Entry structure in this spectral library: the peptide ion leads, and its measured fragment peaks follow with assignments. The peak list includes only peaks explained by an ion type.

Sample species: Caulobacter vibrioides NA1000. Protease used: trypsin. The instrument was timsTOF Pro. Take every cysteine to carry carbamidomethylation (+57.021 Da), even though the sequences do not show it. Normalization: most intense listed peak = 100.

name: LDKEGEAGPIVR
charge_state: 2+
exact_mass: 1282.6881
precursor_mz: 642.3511
peakList:
  - [226.1175, 1.55, "int(AGP)"]
  - [244.1267, 1.03, "int(DK)"]
  - [468.2459, 4.40, "b4-H2O"]
  - [484.3249, 1.43, "y4"]
  - [486.2557, 11.75, "b4"]
  - [541.3440, 13.76, "y5"]
  - [576.8007, 1.42, "y11-H2O^2+"]
  - [585.8112, 6.02, "y11^2+"]
  - [586.3080, 6.27, "y11^2+ iso1"]
  - [612.3776, 12.30, "y6"]
  - [672.3171, 5.31, "b6"]
  - [741.4286, 5.27, "y7"]
  - [743.3551, 2.81, "b7"]
  - [798.4490, 24.26, "y8"]
  - [909.4786, 4.01, "y9-H2O"]
  - [927.4860, 17.53, "y9"]
  - [1055.5837, 24.16, "y10"]
  - [1283.6959, 100.00, "parent"]
Assignment confidence: firm

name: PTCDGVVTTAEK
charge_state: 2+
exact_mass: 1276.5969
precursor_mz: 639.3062
peakList:
  - [341.1237, 2.39, "b3-H2O"]
  - [347.1923, 2.40, "y3"]
  - [359.1412, 1.34, "b3"]
  - [448.2368, 2.23, "y4"]
  - [474.1647, 3.80, "b4"]
  - [531.1858, 1.16, "b5"]
  - [549.2864, 6.23, "y5"]
  - [602.2588, 2.21, "a6"]
  - [630.2545, 4.17, "b6"]
  - [648.3549, 8.77, "y6"]
  - [729.3268, 1.43, "b7"]
  - [747.4160, 1.46, "y7"]
  - [804.4448, 4.90, "y8"]
  - [913.4047, 1.59, "b9-H2O"]
  - [919.4733, 5.41, "y9"]
  - [984.4431, 1.09, "b10-H2O"]
  - [1079.5013, 11.89, "y10"]
  - [1131.4958, 1.02, "b11"]
  - [1180.5511, 7.97, "y11"]
  - [1277.6029, 100.00, "parent"]
Assignment confidence: firm

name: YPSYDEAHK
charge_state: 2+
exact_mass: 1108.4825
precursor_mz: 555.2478
peakList:
  - [284.1688, 3.08, "y2"]
  - [316.1155, 2.12, "int(DEA)"]
  - [348.1556, 3.35, "b3"]
  - [355.2091, 6.63, "y3"]
  - [464.7089, 11.41, "y8-H2O^2+"]
  - [546.2453, 2.80, "parent-H2O^2+"]
  - [599.2761, 8.83, "y5"]
  - [755.2841, 4.18, "b6"]
  - [762.3412, 13.28, "y6"]
  - [826.3245, 5.11, "b7"]
  - [831.3633, 8.80, "y7-H2O"]
  - [849.3708, 39.79, "y7"]
  - [946.4264, 100.00, "y8"]
Assignment confidence: firm

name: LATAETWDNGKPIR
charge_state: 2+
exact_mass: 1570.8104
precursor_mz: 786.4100
peakList:
  - [268.1678, 1.49, "b3-H2O"]
  - [286.1754, 2.54, "b3"]
  - [302.1318, 1.33, "int(TAE)"]
  - [339.1986, 5.22, "b4-H2O"]
  - [357.2072, 3.07, "b4"]
  - [368.2282, 1.24, "y3-NH3"]
  - [385.2546, 14.75, "y3"]
  - [458.2625, 1.09, "a5"]
  - [468.2413, 2.89, "b5-H2O"]
  - [486.2550, 3.57, "b5"]
  - [513.3459, 3.23, "y4"]
  - [569.2896, 4.46, "b6-H2O"]
  - [570.3698, 3.02, "y5"]
  - [587.3036, 2.07, "b6"]
  - [635.3107, 1.17, "y11-NH3^2+"]
  - [667.3839, 1.41, "y6-NH3"]
  - [684.4133, 10.80, "y6"]
  - [685.3489, 1.07, "y12-H2O^2+"]
  - [721.3628, 1.66, "y13-NH3^2+"]
  - [729.8633, 5.83, "y13^2+"]
  - [773.3771, 1.50, "b7"]
  - [777.4171, 4.40, "parent-H2O^2+"]
  - [777.9079, 2.24, "parent-NH3^2+"]
  - [799.4417, 8.55, "y7"]
  - [985.5179, 9.43, "y8"]
  - [1086.5643, 1.59, "y9"]
  - [1198.5969, 1.30, "y10-NH3"]
  - [1215.6151, 5.78, "y10"]
  - [1286.6521, 8.33, "y11"]
  - [1387.6991, 20.00, "y12"]
  - [1571.8151, 100.00, "parent"]
Assignment confidence: firm